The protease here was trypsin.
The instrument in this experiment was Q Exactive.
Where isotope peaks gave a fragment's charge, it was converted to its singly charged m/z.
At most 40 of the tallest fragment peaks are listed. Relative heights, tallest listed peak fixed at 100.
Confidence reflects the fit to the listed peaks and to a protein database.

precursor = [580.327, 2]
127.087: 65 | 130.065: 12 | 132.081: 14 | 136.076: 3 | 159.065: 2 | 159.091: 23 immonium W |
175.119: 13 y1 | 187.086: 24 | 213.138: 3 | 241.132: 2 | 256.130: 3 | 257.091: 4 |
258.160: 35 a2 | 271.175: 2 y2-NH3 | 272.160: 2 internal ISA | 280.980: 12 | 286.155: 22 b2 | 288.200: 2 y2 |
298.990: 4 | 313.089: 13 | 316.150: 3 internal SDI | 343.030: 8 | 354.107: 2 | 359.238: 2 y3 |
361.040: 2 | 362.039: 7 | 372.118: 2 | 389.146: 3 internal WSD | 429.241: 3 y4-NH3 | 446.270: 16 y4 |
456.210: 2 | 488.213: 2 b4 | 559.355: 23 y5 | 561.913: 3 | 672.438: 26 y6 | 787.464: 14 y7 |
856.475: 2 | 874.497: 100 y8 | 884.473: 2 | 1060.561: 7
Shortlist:
* VWSDIISALR - 99%
Modifications: none | Elemental formula: C53H86N14O15 | Calculated monoisotopic mass: 1158.6397 Da | Cleavages seen: 8 of 9 | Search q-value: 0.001 | Precursor neutral mass: 1158.639 Da